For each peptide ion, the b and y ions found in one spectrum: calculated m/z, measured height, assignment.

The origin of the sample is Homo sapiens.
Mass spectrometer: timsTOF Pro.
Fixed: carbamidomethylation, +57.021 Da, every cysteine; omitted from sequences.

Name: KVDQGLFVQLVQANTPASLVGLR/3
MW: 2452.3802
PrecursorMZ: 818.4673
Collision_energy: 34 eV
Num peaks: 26
345.224 80 y3
406.753 60 y8++
444.253 41 b8++
508.282 40 b9++
557.377 38 y5
564.824 57 b10++
614.358 29 b11++
641.362 51 b6
644.409 49 y6
678.388 45 b12++
713.906 54 b13++
715.446 28 y7
783.952 68 y15++
788.430 47 b7
812.499 100 y8
821.452 51 b15++
887.499 34 b8
913.547 61 y9
1015.557 5 b9
1027.589 52 y10
1098.627 40 y11
1128.641 15 b10
1226.685 10 y12
1227.710 35 b11
1325.754 46 y13
1355.768 29 b12

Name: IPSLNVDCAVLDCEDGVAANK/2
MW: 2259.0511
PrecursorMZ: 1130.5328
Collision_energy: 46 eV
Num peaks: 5
559.320 43 y6
739.398 72 b7
899.429 100 b8
963.420 53 y9
1636.694 42 y15

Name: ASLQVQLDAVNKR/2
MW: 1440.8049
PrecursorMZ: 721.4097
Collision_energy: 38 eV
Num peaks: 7
400.219 64 b4
516.325 65 y4
702.389 46 y6
815.473 100 y7
926.494 71 b9
943.532 21 y8
1042.600 75 y9

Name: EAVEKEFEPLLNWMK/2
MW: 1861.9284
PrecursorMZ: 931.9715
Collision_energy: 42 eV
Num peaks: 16
278.153 56 y2
300.155 55 b3
429.198 74 b4
464.233 49 y3
557.293 34 b5
578.276 60 y4
686.336 37 b6
691.360 56 y5
833.404 61 b7
901.496 84 y7
962.447 100 b8
1030.539 32 y8
1059.499 5 b9
1177.607 45 y9
1285.667 5 b11
1306.650 41 y10

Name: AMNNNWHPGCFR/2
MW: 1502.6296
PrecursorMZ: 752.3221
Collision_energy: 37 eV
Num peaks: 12
317.128 22 b3
431.171 23 b4
539.240 61 y4
545.214 26 b5
636.292 100 y5
731.293 39 b6
773.351 48 y6
868.352 38 b7
959.430 31 y7
1022.426 29 b9
1073.473 33 y8
1301.559 27 y10

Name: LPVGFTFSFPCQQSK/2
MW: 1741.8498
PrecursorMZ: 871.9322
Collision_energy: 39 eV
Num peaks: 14
310.213 100 b3
367.234 51 b4
490.262 46 y4
514.302 35 b5
615.350 24 b6
747.345 40 y6
762.419 31 b7
849.451 31 b8
894.414 51 y7
981.446 64 y8
996.519 39 b9
1229.562 30 y10
1253.602 65 b11
1629.773 5 y14

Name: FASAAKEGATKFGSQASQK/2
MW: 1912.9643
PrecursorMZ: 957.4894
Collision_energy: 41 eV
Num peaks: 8
433.241 22 y4
448.219 100 b5
561.299 52 y5
648.331 23 y6
934.463 31 b10
980.516 37 y9
1353.680 27 b14
1466.760 26 y14

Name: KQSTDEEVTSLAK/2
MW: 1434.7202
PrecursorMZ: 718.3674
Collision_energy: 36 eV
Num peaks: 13
519.314 100 y5
560.267 86 b5
618.382 68 y6
818.353 52 b7
876.467 36 y8
917.421 74 b8
991.494 71 y9
1018.469 79 b9
1092.542 83 y10
1105.501 50 b10
1179.574 53 y11
1218.585 50 b11
1289.622 41 b12

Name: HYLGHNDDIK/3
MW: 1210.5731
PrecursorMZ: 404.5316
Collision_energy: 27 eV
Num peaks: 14
260.197 56 y2
301.130 55 b2
361.672 86 b6++
375.224 10 y3
414.214 50 b3
419.186 36 b7++
471.235 54 b4
476.699 48 b8++
490.251 40 y4
604.294 100 y5
608.294 54 b5
798.374 95 y7
911.458 22 y8
952.391 40 b8

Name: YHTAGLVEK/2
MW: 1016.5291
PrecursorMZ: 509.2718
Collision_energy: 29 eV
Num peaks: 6
530.236 64 b5
545.329 70 y5
616.366 74 y6
643.320 38 b6
717.414 100 y7
742.388 67 b7

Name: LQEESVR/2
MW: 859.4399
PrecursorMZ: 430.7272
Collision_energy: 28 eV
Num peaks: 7
242.150 38 b2
274.187 71 y2
361.219 44 y3
371.193 67 b3
490.262 75 y4
619.305 60 y5
747.363 100 y6